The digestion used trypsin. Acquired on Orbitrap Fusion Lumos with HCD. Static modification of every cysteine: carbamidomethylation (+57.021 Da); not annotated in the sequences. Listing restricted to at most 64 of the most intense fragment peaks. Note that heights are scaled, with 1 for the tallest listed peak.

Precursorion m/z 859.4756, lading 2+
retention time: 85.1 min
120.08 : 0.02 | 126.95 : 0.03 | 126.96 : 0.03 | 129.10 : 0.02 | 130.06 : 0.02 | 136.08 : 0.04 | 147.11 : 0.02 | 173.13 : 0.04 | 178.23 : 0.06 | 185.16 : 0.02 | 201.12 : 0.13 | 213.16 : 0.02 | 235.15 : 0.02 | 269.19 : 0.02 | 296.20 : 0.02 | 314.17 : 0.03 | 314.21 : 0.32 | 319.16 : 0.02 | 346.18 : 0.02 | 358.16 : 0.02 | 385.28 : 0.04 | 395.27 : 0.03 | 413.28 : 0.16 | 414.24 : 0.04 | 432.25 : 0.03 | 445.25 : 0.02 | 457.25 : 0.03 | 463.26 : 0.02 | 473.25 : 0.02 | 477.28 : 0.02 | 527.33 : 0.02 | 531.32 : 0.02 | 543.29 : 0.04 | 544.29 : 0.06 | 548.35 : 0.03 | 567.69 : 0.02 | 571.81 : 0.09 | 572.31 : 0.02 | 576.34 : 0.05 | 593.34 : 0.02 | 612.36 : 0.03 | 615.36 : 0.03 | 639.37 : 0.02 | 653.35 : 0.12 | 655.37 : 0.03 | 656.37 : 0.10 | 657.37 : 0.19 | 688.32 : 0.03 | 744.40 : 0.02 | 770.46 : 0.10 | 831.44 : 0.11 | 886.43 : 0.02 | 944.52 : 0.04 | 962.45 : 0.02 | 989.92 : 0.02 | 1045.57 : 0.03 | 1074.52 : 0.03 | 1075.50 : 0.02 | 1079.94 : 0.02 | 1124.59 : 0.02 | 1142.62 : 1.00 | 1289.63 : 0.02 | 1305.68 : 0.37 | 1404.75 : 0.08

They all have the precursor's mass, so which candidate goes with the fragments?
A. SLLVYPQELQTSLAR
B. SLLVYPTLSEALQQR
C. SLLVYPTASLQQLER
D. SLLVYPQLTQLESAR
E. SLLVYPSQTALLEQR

B, namely SLLVYPTLSEALQQR. How many b and y ions does each candidate match? 10 for A, 14 for B, 11 for C, 10 for D and 10 for E.

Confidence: 90%
Explained peaks: 136.08 (imm(Y)), 173.13 (a2), 185.16 (LV-CO internal), 201.12 (b2), 213.16 (LV internal), 296.20 (b3-H2O), 314.17 (EAL internal), 314.21 (b3), 385.28 (a4), 395.27 (b4-H2O), 413.28 (b4), 548.35 (a5), 571.81 (y10(2+)), 576.34 (b5), 615.36 (y5), 653.35 (y11(2+)), 744.40 (y6), 831.44 (y7), 944.52 (y8), 1045.57 (y9), 1142.62 (y10), 1305.68 (y11), 1404.75 (y12)